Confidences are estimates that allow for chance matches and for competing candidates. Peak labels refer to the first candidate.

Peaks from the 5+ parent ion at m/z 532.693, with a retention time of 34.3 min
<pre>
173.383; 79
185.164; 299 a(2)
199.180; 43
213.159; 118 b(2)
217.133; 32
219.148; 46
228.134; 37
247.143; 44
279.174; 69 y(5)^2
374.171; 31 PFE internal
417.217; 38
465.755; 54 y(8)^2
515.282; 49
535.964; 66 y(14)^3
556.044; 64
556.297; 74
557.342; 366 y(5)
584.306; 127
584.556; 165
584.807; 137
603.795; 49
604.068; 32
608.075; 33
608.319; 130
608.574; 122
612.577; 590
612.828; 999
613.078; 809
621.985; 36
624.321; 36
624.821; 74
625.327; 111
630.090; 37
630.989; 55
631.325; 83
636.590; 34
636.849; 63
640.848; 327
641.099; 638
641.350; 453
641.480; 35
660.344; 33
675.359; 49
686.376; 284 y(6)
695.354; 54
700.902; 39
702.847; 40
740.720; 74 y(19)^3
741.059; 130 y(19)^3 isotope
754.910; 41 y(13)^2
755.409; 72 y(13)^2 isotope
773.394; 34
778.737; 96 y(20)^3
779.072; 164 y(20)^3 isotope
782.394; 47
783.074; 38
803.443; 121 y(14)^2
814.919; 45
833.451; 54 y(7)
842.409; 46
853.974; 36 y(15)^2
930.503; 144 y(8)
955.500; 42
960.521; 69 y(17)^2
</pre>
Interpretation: VLLNYHNVTPHELAKPFEPTIAR [99%]
Chemical formula: C123H191N33O33
Calculated mass: 2658.4282 Da
Bonds covered: 11 of 22
Protein match: GDP-mannose:cellobiosyl-diphosphopolyprenol alpha-mannosyltransferase (aceC, A0A0D8FQH9)
Neutral mass: 2658.429 Da
Stretches of unproven order: V1-L2, Y5-H6, N7-V8, H11-K15, P19-R23

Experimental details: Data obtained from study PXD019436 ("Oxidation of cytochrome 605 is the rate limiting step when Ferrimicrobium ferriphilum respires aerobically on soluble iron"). The origin of the sample is Ferrimicrobium acidiphilum DSM 19497. Experimental condition: strain: DSM 19497; material: cells. The digesting enzyme was trypsin. Mass spectrometer Orbitrap Fusion, fragmentation HCD.